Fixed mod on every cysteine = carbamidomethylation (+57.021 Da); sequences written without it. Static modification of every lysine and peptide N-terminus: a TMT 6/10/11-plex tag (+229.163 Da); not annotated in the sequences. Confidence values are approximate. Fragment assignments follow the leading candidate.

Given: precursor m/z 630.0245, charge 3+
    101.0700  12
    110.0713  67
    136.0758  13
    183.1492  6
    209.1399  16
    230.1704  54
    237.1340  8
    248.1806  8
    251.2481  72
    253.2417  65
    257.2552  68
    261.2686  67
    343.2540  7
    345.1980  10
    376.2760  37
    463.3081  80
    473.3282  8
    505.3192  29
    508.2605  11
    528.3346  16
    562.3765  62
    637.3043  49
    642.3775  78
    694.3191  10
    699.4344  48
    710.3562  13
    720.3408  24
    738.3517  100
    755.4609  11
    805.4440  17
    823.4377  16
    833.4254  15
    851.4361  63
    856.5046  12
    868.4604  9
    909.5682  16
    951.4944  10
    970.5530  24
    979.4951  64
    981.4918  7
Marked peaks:
101.0700 → Imm-Q
110.0713 → Imm-H
136.0758 → Imm-Y
230.1704 → whole tag
343.2540 → b1
376.2760 → y1
505.3192 → y2
528.3346 → b3
642.3775 → b4
755.4609 → b5
805.4440 → y4
856.5046 → b6
970.5530 → b7
ID: LGQNLTNIYHEK [probable, 90%]
Precursor error: -5.5 ppm
Intensity explained: 29%
Cleavages seen: 9 of 11
Source protein: Translation initiation factor 3 subunit J (MGAL_10B060697, A0A8B6BXP6)
Position in protein: 99-110
Species: Mytilus galloprovincialis
Measured neutral mass: 1887.052 Da

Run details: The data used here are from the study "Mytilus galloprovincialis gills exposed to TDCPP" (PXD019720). Sample source (organism): Mytilus galloprovincialis. The sample: run type: fraction series; material: gills; mixed conditions: control, solvent control (acetone) and TDCPP 10 µg/L at 7 and 28 days; extract: high pH reversed-phase peptide fraction; fraction: fraction 6. The sample was digested using trypsin. The experiment used LTQ Orbitrap Elite as its mass spectrometer.